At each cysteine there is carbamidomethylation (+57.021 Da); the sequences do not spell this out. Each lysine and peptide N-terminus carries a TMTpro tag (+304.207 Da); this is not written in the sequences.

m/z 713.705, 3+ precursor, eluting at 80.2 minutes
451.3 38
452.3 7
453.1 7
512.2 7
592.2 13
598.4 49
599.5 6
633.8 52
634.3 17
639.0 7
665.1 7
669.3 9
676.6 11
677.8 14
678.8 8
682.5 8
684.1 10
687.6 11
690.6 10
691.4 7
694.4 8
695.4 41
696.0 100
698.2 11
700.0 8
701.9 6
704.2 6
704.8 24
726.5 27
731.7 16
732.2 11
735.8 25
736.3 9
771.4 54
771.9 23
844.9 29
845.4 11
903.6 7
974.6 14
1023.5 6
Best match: GTDPNAYGDAFGAFK
Match probability: 90%
Competing matches: none
Modified residues: only the fixed ones; Theoretical neutral mass: 2138.0930 Da; Matched intensity: 42%; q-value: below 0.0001; Stretches of unproven order: G1-Y7, G8-A10
Ion assignments:
451.3  y1
452.3  y1+i
512.2  b7^2
598.4  y2
599.5  y2+i
633.8  b10^2
669.3  y3
726.5  y4
735.8  b12^2
771.4  b13^2
844.9  b14^2
1023.5  b7

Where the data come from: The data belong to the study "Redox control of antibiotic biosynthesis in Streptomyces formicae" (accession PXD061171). Organism of origin: Streptomyces formicae. Sample details: material: whole-cell biomass; medium: SFM agar; time: 5 days growth. Protein digestion was performed with trypsin. Note that the data were acquired on Orbitrap Eclipse with CID fragmentation. Fragment m/z values are accurate only to about 0.5.